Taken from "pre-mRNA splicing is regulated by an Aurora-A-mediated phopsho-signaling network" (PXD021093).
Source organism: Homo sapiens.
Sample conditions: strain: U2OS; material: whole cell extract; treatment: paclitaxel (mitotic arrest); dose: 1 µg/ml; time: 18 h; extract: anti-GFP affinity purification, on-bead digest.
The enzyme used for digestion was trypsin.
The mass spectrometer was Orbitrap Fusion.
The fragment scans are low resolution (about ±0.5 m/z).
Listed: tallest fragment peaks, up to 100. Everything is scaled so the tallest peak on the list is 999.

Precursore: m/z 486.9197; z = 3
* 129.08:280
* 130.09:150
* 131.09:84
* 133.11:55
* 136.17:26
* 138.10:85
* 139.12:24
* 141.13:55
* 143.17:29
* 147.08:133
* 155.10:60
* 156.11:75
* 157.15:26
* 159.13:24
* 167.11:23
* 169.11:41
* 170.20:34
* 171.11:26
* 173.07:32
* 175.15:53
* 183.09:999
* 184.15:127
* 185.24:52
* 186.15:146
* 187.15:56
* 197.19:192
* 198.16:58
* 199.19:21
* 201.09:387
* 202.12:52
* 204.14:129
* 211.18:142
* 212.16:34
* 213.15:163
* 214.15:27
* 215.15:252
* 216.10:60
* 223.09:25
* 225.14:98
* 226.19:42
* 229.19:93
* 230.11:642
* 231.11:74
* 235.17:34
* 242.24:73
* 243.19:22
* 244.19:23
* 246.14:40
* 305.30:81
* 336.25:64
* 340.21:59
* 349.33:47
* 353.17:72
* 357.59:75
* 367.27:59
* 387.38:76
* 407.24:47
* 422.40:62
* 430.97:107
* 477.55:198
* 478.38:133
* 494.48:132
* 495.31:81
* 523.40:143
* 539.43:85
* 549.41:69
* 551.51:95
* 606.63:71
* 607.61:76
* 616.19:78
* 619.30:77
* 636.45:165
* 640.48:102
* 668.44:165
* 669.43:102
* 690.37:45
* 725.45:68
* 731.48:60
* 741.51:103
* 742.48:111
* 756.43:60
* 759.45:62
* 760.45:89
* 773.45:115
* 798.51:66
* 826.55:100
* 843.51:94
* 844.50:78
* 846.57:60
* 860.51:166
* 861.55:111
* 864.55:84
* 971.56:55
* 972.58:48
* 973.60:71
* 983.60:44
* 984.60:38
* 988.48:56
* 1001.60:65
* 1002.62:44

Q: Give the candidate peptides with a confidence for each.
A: EVEIQSHLRHPN [firm]

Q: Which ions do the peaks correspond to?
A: 133.11 y1, 230.11 y2, 367.27 y3, 523.40 y4, 636.45 y5, 773.45 y6, 387.38 y6^2, 860.51 y7, 430.97 y7^2, 988.48 y8, 551.51 y9^2, 229.19 b2, 213.15 y2-NH3, 843.51 y7-NH3, 211.18 b2-H2O, 340.21 b3-H2O, 201.09 a2, 861.55 y7+i

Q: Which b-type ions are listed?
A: b2.

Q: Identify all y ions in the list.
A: y1, y2, y3, y4, y5, y6, y7, y8 and y9.

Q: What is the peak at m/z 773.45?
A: m/z 773.45 is due to y6, that is, the last 6 residues (HLRHPN), charge 1+.